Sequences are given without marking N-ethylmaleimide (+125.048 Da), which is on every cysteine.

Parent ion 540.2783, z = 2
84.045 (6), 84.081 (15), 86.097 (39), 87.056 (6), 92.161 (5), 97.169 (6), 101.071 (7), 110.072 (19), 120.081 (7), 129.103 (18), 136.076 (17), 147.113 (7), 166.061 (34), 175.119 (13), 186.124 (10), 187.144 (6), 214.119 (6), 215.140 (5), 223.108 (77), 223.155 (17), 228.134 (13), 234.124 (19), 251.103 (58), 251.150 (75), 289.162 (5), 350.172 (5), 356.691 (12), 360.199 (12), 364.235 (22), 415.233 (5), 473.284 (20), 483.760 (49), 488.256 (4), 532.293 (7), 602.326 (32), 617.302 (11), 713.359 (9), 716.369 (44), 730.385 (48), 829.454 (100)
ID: SYVQELANR [0.99]
Mods: none; Elemental formula: C46H74N14O16; Precursor mass error: +1.2 ppm; Explained intensity: 56%; Bond coverage: 7 of 8; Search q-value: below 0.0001; Species: Drosophila melanogaster
Ions assigned: y1 175.12 | y2 289.16 | y3 360.20 | y4 473.28 | y5 602.33 | y6 730.39 | y7 829.45 | y7(2+) 415.23 | b2 251.10 | b3 350.17 | y6-NH3 713.36 | y6-H2O(2+) 356.69 | a2 223.11 | int VQ 228.13 | imm. E-H2O 84.05 | imm. L/I 86.10 | imm. N 87.06 | imm. Q 101.07 | imm. Y 136.08

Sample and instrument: Sample: Drosophila melanogaster. Recorded for this sample: strain: S2R+; material: cells; genotype: control knockdown (lacZ dsRNA). Digestion was done with trypsin. Precursors were fragmented using HCD; instrument: Q Exactive Plus.